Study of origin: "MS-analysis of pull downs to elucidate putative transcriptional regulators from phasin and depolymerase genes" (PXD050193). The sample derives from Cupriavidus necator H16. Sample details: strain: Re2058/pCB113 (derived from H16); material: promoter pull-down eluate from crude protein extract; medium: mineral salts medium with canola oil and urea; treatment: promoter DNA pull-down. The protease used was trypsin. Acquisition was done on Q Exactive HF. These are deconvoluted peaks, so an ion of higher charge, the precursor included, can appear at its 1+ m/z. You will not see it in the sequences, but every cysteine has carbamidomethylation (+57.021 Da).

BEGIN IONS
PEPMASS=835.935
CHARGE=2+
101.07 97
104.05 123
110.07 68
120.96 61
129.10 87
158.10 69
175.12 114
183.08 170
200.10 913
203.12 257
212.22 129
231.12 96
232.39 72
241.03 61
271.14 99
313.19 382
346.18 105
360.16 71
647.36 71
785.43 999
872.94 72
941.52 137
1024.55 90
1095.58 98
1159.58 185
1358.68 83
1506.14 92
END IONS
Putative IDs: {"AQLAQAM(ox)GVPGTLAGNR": "90%"}
Share of listed intensity explained: 73% | Cleavages seen: 7 of 16 | Observed mass: 1669.855 Da
Identified fragments:
Imm-Q 101.07
Imm-M 104.05
y1 175.12
b2-NH3 183.08
b2 200.10
int(AQA) 271.14
b3 313.19
y3 346.18
y8 785.43
y10 941.52
y11-CH4SO 1024.55
y12 1159.58
y14 1358.68